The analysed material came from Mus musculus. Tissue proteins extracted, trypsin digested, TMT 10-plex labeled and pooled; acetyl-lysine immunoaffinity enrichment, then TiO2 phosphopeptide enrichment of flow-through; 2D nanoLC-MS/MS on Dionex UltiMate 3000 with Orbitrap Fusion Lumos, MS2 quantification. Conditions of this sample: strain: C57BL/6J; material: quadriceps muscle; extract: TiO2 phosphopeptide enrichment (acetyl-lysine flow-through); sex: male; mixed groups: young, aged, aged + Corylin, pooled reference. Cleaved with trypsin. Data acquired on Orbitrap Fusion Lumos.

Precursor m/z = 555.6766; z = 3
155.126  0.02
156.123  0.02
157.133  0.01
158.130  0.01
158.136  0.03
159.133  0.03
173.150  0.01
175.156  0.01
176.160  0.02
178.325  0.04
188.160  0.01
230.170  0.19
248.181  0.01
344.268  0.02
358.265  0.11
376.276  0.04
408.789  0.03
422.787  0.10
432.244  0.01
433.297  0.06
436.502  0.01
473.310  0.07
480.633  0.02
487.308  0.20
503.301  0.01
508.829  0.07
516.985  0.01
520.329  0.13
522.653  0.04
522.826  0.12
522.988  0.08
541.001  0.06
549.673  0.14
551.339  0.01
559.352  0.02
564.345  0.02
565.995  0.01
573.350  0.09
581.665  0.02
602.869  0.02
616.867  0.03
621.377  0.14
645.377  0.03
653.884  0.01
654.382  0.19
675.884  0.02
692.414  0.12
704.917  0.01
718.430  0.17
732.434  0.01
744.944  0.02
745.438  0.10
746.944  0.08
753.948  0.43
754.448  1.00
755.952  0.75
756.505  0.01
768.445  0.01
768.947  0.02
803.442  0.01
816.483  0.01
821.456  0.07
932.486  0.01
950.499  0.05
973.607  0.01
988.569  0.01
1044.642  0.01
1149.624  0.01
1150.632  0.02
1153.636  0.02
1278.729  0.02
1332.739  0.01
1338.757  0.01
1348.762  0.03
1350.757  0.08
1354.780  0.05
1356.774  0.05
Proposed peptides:
* (tmt)-KK(tmt)EEATSGK(tmt)	0.95
Modifications: a TMT 6/10/11-plex tag on the N-terminus, a TMT 6/10/11-plex tag on K2 and a TMT 6/10/11-plex tag on K9
Molecular formula: C64[13C]12H132N15[15N]3O22
Theoretical neutral mass: 1664.0077 Da
Backbone bonds with an ion: 8 of 8
Neutral mass: 1664.008 Da
Residues whose order the peaks leave open: none
Matched peaks:
230.17 intact tag
358.27 b1
376.28 y1
422.79 b3++
433.30 y2
487.31 b4++
503.30 y3-NH3
520.33 y3
522.83 b5++
549.67 prec-H2O+++
564.35 b6-H2O++
573.35 b6++
616.87 b7++
621.38 y4
645.38 b8++
654.38 y8++
692.41 y5
803.44 y6-H2O
821.46 y6
932.49 y7-H2O
950.50 y7
973.61 b4
1044.64 b5